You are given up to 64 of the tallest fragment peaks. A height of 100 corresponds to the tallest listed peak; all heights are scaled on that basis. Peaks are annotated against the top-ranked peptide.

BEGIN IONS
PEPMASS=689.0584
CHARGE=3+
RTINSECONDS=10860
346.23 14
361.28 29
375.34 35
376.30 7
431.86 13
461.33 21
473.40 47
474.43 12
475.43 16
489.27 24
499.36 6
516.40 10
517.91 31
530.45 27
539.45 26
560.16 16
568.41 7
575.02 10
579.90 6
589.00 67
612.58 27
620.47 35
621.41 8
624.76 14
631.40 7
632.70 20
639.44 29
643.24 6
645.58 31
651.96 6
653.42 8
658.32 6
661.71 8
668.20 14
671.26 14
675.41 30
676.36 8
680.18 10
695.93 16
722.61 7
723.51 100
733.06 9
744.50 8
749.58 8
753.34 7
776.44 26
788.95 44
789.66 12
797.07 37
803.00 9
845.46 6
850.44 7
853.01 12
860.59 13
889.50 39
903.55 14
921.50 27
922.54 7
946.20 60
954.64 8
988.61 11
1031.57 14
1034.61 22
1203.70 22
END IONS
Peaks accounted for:
y3 346.23
y4 461.33
y7 776.44
y8 889.50
y9 988.61
y11 1203.70
b3 499.36
b4 612.58
b5 749.58
b5 2+ 375.34
b6 2+ 431.86
b7 2+ 475.43
b8 2+ 539.45
b9 2+ 589.00
b10 2+ 645.58
b13 2+ 803.00
b16 2+ 946.20
b8-H2O 2+ 530.45
b11-H2O 2+ 680.18
b12-H2O 2+ 744.50
Best candidate: [TMT6plex]-VGLIHISQVISEVDGNR (confidence 0.99)
Mods: a TMT 6/10/11-plex tag on the N-terminus; Theoretical neutral mass: 2064.1530 Da; Precursor error: +0.2 ppm; Share of listed intensity explained: 38%; Backbone bonds with an ion: 11 of 16; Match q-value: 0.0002; Protein match: Cell division control protein 6 homolog (CDC6, Q99741); Position in protein: 429-445; Species: Homo sapiens; Neutral mass: 2064.153 Da

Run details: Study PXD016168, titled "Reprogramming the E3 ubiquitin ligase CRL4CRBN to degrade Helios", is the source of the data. Sample species: Homo sapiens. Conditions of this sample: run type: fraction series; strain: Jurkat; material: cells; health: T-cell acute lymphoblastic leukemia cell line; time: 4 hours; tmt channels: vehicle (DMSO) x3, ALV1 1 µM, ALV2 1 µM; fraction: 20. The digest was prepared with trypsin. Recorded with CID fragmentation (instrument: Orbitrap Fusion Lumos). Low-resolution MS/MS; allow 0.5 m/z on fragment masses.